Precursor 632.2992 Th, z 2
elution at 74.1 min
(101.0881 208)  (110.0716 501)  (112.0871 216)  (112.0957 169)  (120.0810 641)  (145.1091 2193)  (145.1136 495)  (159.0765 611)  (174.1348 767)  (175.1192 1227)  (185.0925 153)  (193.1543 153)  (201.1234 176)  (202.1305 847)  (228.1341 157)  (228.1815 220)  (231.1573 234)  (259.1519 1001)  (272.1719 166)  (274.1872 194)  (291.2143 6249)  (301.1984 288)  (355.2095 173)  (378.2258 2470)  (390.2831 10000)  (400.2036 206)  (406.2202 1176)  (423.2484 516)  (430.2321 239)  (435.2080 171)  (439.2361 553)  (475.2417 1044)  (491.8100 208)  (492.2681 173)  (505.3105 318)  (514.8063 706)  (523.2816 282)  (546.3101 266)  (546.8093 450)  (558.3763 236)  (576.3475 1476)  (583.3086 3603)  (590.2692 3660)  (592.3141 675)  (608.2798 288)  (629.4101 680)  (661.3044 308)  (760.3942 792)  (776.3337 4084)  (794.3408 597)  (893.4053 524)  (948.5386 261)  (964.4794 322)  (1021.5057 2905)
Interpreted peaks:
ion	m/z
y1	291.2143
y2	390.2831
y3	505.3105
y4	576.3475
b1	202.1305
b2	259.1519
b3	406.2202
y1-NH3	274.1872
y6-H3PO4	760.3942
y8-H3PO4	964.4794
b4-H3PO4	475.2417
b5-H3PO4	590.2692
b6-H3PO4	661.3044
b7-H3PO4	776.3337
a1	174.1348
a2	231.1573
a3	378.2258
parent-H3PO4^2	583.3086
F immonium	120.0810
whole tag	145.1091
Sequence: (+144.10)-GGFS(+79.97)DADVK(+144.10)
Confidence: 99%
Runners-up: -
Formula: C46[13C]6H83N12[15N]2O20P
Calculated monoisotopic mass: 1262.5788 Da
Precursor error: +4.0 ppm
Intensity explained: 74%
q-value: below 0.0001
Organism: Mus musculus
Observed mass: 1262.584 Da

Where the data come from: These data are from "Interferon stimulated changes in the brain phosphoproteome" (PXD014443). The sample was obtained from Mus musculus. The study asks how type I interferon (IFN-α) changes protein phosphorylation in the brain. Primary mouse microglia and astrocytes were treated with IFN-α for 0, 5, 15 and 30 min, and cerebella of transgenic GIFN39 mice with brain-targeted IFN-α production were compared with wild-type mice. Conditions were multiplexed with isobaric labels, and peptides were split into phospho-enriched and non-phosphorylated populations with HILIC fractionation. Recorded for this sample: material: primary astrocytes; extract: singly phosphorylated peptides; fraction: 2. Digestion enzyme: trypsin. The instrument was Q Exactive.